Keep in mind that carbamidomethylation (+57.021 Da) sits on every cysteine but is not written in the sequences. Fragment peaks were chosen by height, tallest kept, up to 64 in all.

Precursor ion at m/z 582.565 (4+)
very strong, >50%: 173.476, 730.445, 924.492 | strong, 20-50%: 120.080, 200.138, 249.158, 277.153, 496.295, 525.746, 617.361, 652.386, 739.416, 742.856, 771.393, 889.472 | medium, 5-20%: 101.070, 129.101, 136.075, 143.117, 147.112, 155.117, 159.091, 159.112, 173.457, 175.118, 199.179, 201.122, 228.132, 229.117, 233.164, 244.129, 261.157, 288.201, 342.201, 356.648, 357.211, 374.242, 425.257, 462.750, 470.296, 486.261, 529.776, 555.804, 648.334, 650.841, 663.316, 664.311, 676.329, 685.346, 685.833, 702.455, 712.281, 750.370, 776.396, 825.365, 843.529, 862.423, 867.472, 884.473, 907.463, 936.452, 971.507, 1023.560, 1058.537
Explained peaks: 175.118 = y1, 288.201 = y2, 425.257 = y3, 496.295 = y4, 652.386 = y6, 739.416 = y7, 867.472 = y8, 924.492 = y9, 462.750 = y9^2+, 1023.560 = y10, 555.804 = y11^2+, 685.346 = y14^2+, 742.856 = y15^2+, 244.129 = b2, 357.211 = b3, 470.296 = b4, 617.361 = b5, 730.445 = b6, 843.529 = b7, 907.463 = y9-17, 676.329 = y14-18^2+, 702.455 = a6, 201.122 = internal-DI-28, 228.132 = internal-GVA, 229.117 = internal-DI, 233.164 = internal-IF-28, 261.157 = internal-IF, 342.201 = internal-DII, 374.242 = internal-IIF, 101.070 = imm Q, 120.080 = imm F
Putative IDs:
* KDIIFLIDGSDSVGQSGVAHIR	99%
Formula: C102H167N29O33
Theoretical neutral mass: 2326.2281 Da
Explained intensity: 51%
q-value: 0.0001
Precursor neutral mass: 2326.231 Da
Order not fixed by the main ion series: K1-D2, G9-D11, G17-V18

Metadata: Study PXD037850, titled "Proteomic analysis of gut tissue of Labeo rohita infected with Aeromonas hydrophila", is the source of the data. Origin (species): Labeo rohita. Sample conditions: material: intestine tissue; treatment: vehicle (PBS injection); time: 48 hours post infection. Digestion enzyme: trypsin. Run on Orbitrap Fusion, fragmented with HCD.